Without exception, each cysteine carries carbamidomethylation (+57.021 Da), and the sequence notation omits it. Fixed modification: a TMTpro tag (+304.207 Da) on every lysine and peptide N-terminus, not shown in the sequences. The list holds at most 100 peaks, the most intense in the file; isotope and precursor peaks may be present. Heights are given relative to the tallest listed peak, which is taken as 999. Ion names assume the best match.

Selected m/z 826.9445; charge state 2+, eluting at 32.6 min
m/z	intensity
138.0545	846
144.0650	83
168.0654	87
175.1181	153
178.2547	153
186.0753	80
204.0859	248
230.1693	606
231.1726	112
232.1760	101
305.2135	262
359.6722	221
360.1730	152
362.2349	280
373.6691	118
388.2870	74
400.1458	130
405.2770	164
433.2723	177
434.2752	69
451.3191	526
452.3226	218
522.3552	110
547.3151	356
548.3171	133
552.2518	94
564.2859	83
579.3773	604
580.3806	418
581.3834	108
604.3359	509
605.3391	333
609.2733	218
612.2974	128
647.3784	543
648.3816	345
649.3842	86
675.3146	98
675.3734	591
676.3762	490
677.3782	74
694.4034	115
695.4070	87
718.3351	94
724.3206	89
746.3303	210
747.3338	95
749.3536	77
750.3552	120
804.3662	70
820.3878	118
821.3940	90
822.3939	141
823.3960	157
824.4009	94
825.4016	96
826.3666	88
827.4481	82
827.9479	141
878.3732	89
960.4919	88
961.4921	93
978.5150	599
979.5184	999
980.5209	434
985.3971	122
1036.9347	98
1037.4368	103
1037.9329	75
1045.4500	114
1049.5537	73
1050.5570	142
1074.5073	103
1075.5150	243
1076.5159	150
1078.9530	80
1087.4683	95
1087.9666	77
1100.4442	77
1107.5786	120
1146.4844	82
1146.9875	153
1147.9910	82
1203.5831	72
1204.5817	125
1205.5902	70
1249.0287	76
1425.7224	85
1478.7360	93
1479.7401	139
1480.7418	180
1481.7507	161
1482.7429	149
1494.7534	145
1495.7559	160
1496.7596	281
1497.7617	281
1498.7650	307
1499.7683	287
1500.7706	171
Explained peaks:
| m/z | ion |
|---|---|
| 305.2135 | whole tag |
| 362.2349 | b1 |
| 400.1458 | internal-P[+15.9949]GND |
| 405.2770 | a2 |
| 433.2723 | b2 |
| 434.2752 | b2 iso1 |
| 451.3191 | y1 |
| 452.3226 | y1 iso1 |
| 522.3552 | y2 |
| 547.3151 | b3 |
| 548.3171 | b3 iso1 |
| 579.3773 | y3 |
| 580.3806 | y3 iso1 |
| 581.3834 | y3 iso2 |
| 604.3359 | b4 |
| 605.3391 | b4 iso1 |
| 647.3784 | a5 |
| 648.3816 | a5 iso1 |
| 649.3842 | a5 iso2 |
| 675.3734 | b5 |
| 676.3762 | b5 iso1 |
| 677.3782 | b5 iso2 |
| 694.4034 | y4 |
| 695.4070 | y4 iso1 |
| 961.4921 | y7-NH3 |
| 978.5150 | y7 |
| 1049.5537 | y8 |
| 1074.5073 | b9 |
| 1203.5831 | y10-NH3 |
Shortlist:
* GANGAP[+15.9949]GNDGAK | moderate

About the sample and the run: Sample: Homo sapiens. The study asks whether the natural product sanglifehrin A, which targets the collagen chaperone cyclophilin B, reduces collagen secretion by activated myofibroblasts. The secreted proteins of TGF-beta1-stimulated IMR-90 lung fibroblasts, with and without sanglifehrin A, were profiled by TMT-labelled quantitative proteomics. Each run holds a fraction of one multiplexed pool. Proteins were subjected to digestion with trypsin.